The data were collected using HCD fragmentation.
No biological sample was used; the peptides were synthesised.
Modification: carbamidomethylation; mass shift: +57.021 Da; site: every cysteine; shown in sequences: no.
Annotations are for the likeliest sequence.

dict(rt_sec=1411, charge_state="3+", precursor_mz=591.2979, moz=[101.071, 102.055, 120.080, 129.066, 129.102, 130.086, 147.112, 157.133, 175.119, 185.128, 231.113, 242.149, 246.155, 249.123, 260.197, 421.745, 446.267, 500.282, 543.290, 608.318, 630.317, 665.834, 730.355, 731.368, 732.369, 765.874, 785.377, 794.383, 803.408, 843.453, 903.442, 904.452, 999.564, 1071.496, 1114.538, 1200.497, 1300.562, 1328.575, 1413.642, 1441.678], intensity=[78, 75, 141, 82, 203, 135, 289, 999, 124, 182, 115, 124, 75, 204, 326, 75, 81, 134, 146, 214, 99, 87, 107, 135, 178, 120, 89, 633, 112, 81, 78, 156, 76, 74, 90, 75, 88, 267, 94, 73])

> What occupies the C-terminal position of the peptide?
Lysine, written K.

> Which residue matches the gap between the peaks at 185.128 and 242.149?
A difference of 57.021 is observed; it matches glycine (G), residue mass 57.021.

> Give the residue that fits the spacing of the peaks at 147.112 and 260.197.
It works out to 113.085, which fits leucine or isoleucine (L/I) (residue mass 113.084).

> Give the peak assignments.
101.071 = immonium Q, 102.055 = immonium E, 129.066 = internal GA, 129.102 = y1-18, 130.086 = y1-17, 147.112 = y1, 157.133 = a2, 185.128 = b2, 242.149 = b3, 260.197 = y2, 500.282 = y9^2+, 608.318 = y11^2+, 665.834 = y12^2+, 730.355 = y13^2+, 765.874 = y14^2+, 785.377 = y15-18^2+, 794.383 = y15^2+, 843.453 = y8, 999.564 = y9, 1441.678 = y13-18

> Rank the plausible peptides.
ALGAEDTDRPATQGELK 99%

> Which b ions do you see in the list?
b2 and b3.

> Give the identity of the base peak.
m/z: 157.133 | Ion: a2 | Description: the first 2 residues (AL), charge 1+, minus CO